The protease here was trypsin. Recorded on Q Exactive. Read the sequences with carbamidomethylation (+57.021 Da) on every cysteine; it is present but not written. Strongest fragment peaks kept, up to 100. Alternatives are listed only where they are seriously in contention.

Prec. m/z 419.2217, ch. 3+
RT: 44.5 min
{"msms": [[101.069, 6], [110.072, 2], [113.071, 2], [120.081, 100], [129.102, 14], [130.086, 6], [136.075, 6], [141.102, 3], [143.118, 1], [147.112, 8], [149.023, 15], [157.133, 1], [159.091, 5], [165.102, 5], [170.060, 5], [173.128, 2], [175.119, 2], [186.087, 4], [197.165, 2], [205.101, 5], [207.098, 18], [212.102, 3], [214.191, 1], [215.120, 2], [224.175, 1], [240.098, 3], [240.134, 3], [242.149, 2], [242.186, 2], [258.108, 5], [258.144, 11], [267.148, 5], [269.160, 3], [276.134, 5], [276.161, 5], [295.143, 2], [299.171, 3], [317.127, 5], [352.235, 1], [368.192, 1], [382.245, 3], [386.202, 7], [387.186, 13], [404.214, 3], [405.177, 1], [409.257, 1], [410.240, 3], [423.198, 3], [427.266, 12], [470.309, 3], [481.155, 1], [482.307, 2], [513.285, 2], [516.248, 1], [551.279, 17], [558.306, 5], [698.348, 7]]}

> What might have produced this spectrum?
KLQGMFFQEK [confident, 99%]

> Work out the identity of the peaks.
imm. Q: 101.07
imm. F: 120.08
y1-H2O: 129.10
y1-NH3: 130.09
y1: 147.11
internal QG: 186.09
a2: 214.19
b2-H2O: 224.18
internal QE-H2O: 240.10
internal LQ: 242.15
b2: 242.19
internal QE: 258.11
y2-H2O: 258.14
internal FF-CO: 267.15
internal FQ: 276.13
internal FF: 295.14
internal LQG: 299.17
internal QGM: 317.13
b3-H2O: 352.24
y3-H2O: 386.20
y3-NH3: 387.19
y3: 404.21
internal FQE: 405.18
b4-H2O: 409.26
b4-NH3: 410.24
b4: 427.27
y4: 551.28
b5: 558.31
y5: 698.35

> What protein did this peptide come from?
Pyruvate, phosphate dikinase (HMPREF9195_01616, A0AA87NSD1, Treponema medium), residues 254 to 263.

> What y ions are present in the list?
y1, y3, y4 and y5.

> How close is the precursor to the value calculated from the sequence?
From the calculated m/z, 419.2216, an error of +0.2 ppm follows.